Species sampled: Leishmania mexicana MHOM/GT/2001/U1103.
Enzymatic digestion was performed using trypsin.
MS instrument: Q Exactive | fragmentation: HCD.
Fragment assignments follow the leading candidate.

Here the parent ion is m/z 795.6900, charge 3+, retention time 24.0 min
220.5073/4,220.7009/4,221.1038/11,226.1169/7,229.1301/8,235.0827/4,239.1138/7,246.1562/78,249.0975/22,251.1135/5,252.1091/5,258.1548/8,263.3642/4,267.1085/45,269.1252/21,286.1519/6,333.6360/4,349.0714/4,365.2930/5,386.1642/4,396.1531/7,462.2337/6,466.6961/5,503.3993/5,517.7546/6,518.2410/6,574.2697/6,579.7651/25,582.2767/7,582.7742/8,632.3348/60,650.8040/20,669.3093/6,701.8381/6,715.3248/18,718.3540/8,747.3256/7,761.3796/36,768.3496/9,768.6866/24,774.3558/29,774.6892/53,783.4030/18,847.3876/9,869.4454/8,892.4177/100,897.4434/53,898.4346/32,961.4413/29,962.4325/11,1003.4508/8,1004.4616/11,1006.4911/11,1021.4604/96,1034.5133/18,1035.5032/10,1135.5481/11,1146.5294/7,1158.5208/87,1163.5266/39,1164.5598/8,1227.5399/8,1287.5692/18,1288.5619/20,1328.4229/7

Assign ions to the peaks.
246.1562 [y2], 462.2337 [y4], 632.3348 [y6], 761.3796 [y7], 892.4177 [y8], 1021.4604 [y9], 1158.5208 [y10], 579.7651 [y10++], 1287.5692 [y11], 286.1519 [b2], 718.3540 [b6], 847.3876 [b7], 961.4413 [b8], 1227.5399 [b10], 747.3256 [b12++], 962.4325 [b16++], 229.1301 [y2-NH3], 1003.4508 [y9-H2O], 269.1252 [b2-NH3], 783.4030 [b7-CH4SO], 897.4434 [b8-CH4SO], 258.1548 [a2], 774.3558 [prec-CH4SO+++], 239.1138 [int(HE-CO)], 249.0975 [int(HE-H2O)], 252.1091 [int(NH)], 267.1085 [int(HE)], 396.1531 [int(EHE)], 774.6892 [prec-CH4SO+++ isotope], 1288.5619 [y11 isotope]

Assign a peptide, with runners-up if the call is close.
ERM[Oxidation]TIAENHEHEMEGLSEAR
Assignment confidence: firm

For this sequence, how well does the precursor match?
The deviation from the calculated m/z of 795.6901 is -0.1 ppm.

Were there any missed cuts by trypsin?
The count is 1, after R2.

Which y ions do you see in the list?
y2, y4, y6, y7, y8, y9, y10 and y11.

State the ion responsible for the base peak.
m/z 892.4177 represents y8, namely the last 8 residues (MEGLSEAR), charge 1+.